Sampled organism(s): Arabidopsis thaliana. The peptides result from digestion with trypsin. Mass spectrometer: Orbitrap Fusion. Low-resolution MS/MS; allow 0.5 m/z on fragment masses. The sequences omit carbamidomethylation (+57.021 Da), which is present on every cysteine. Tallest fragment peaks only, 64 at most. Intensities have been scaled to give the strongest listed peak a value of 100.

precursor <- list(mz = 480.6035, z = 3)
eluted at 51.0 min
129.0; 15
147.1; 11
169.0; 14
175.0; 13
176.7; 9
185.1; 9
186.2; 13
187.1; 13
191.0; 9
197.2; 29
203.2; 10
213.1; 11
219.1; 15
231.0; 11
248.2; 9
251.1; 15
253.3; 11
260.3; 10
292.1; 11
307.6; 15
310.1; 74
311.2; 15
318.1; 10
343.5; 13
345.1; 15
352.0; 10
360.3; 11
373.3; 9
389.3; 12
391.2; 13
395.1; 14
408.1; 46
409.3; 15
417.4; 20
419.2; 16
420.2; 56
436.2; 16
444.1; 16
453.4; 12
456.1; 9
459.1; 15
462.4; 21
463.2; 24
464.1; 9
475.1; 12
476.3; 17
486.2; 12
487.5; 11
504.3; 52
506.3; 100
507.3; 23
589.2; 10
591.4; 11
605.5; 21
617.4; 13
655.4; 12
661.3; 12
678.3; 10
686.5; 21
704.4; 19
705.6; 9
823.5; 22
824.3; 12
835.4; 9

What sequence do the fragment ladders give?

The precursor at m/z 480.6035 with charge 3+ has a neutral mass of 1438.789 Da.

The y series goes from the C-terminus, and its starting value is water plus a proton (19.018):
y1 147.1: +128.1 = K/Q
y2 310.1: +163.0 = Y
y3 409.3: +99.2 = V
y4 506.3: +97.0 = P
y5 605.5: +99.2 = V
y7 823.5: +218.0 = tentatively A + F, or A + M(+15.99), or M + S, order unknown
Delta (MH+ - last y): 616.3 = a gap, not read here

b series, N-terminal end first, starting from the mass of a proton (1.007):
b 391.2: +390.2 = a gap, not read here
b 504.3: +113.1 = L/I
b 617.4: +113.1 = L/I
b 704.4: +87.0 = S
b 835.4: +131.0 = M

These singly charged ions give only part of the sequence: <390.2>LLSMVPVY(K/Q). I and L are not distinguished.

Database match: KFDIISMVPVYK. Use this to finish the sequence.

390.2: KFD, 390.190 by calculation
Whole peptide: calculated 1438.789 Da, measured 1438.789.

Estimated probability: 0.99
Fragment assignments:
147.1 → y1
248.2 → a2
310.1 → y2
391.2 → b3
409.3 → y3
476.3 → a4
504.3 → b4
506.3 → y4
507.3 → y4 M+1
605.5 → y5
617.4 → b5
704.4 → b6
823.5 → y7
824.3 → y7 M+1
835.4 → b7